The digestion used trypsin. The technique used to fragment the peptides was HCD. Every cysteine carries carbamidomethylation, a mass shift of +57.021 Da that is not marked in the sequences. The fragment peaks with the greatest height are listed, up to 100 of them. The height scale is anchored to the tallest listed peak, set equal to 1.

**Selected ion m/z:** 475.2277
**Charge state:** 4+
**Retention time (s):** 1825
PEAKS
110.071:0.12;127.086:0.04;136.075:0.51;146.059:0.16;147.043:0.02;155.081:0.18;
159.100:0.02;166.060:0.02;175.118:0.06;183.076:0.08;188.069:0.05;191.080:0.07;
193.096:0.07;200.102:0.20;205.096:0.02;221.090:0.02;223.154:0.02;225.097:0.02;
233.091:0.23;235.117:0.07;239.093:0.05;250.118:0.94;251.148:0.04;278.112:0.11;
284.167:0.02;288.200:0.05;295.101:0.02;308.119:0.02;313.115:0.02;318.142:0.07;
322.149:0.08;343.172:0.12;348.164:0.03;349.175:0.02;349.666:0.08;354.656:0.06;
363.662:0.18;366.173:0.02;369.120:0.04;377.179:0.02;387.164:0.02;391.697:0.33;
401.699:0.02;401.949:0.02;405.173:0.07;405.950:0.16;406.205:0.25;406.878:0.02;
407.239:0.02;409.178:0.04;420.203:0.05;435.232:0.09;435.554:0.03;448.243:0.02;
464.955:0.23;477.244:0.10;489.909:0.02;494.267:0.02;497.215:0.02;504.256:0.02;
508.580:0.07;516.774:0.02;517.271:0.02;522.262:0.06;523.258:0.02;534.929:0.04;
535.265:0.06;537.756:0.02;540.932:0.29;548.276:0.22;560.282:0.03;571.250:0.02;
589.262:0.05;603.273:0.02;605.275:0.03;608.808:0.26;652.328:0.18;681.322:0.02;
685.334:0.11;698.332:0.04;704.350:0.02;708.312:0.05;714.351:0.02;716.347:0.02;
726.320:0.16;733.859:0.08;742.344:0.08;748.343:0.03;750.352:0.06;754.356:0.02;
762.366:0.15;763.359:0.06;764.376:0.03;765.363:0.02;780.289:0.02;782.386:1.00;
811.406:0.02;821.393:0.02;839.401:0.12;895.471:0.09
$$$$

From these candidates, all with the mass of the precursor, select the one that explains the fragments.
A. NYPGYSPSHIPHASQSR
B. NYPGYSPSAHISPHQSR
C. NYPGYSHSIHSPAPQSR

Choice A (NYPGYSPSHIPHASQSR).

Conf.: almost certain
Assigned peaks: 175.118 is y1 | 477.244 is y4 | 548.276 is y5 | 685.334 is y6 | 343.172 is y6(2+) | 782.386 is y7 | 391.697 is y7(2+) | 895.471 is y8 | 448.243 is y8(2+) | 516.774 is y9(2+) | 560.282 is y10(2+) | 608.808 is y11(2+) | 406.205 is y11(3+) | 652.328 is y12(2+) | 733.859 is y13(2+) | 762.366 is y14(2+) | 508.580 is y14(3+) | 540.932 is y15(3+) | 405.950 is y15(4+) | 278.112 is b2 | 764.376 is y7-18 | 765.363 is y7-17 | 250.118 is a2 | 127.086 is int(PG-28) | 155.081 is int(PG) | 193.096 is int(GY-28) | 221.090 is int(GY) | 223.154 is int(HI-28) | 225.097 is int(SH) | 235.117 is int(PH) | 251.148 is int(HI) | 318.142 is int(YPG) | 322.149 is int(PSH) | 405.173 is int(PGYS) | 409.178 is int(SPSH) | 435.232 is int(PSHI) | 589.262 is int(PGYSPS) | 110.071 is imm. H | 136.075 is imm. Y